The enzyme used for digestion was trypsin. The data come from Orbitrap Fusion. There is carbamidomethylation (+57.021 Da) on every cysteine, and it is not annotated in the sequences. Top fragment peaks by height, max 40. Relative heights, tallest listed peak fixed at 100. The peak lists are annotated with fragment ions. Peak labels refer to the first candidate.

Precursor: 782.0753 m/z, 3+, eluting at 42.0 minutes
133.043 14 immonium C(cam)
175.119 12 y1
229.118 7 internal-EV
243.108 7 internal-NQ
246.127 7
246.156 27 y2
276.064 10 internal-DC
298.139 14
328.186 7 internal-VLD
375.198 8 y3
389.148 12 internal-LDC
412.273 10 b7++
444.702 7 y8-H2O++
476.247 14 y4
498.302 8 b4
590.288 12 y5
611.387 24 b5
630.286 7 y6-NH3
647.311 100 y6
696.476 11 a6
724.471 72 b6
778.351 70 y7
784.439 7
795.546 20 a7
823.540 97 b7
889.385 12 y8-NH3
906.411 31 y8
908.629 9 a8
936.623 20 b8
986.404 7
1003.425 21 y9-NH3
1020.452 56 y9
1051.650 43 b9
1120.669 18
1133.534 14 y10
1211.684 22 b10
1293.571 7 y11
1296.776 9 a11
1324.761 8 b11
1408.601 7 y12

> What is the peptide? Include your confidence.
IREVLLVLDCLNQMGNTEAR
Conf.: almost certain

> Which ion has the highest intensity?
m/z 647.311, ion y6, the last 6 residues (GNTEAR), charge 1+.

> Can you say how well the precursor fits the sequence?
Referenced to the computed m/z of 782.0752, the error is +0.1 ppm.

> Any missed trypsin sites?
1, C-terminal to R2.